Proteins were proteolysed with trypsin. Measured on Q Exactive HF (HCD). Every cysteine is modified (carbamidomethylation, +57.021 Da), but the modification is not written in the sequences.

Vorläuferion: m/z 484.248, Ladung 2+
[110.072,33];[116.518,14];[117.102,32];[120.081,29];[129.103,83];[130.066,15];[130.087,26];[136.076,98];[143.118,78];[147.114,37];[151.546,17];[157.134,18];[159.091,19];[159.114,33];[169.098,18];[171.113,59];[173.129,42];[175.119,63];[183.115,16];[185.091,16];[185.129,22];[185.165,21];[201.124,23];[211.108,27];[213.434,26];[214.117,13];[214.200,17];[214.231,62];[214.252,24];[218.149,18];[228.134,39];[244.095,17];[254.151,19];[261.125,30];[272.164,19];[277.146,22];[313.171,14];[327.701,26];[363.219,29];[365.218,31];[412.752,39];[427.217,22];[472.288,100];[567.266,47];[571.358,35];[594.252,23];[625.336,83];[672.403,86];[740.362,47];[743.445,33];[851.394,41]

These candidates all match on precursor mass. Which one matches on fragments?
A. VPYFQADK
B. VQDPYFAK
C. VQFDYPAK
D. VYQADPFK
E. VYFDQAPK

B

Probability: 99%
Fragment ions:
m/z 120.08: F immonium
m/z 129.10: y1-H2O+
m/z 130.09: y1-NH3+
m/z 136.08: Y immonium
m/z 147.11: y1+
m/z 201.12: y2-NH3+
m/z 211.11: b2-NH3+
m/z 218.15: y2+
m/z 228.13: b2+
m/z 313.17: y5++
m/z 365.22: y3+
m/z 625.34: y5+
m/z 740.36: y6+
m/z 851.39: y7-NH3+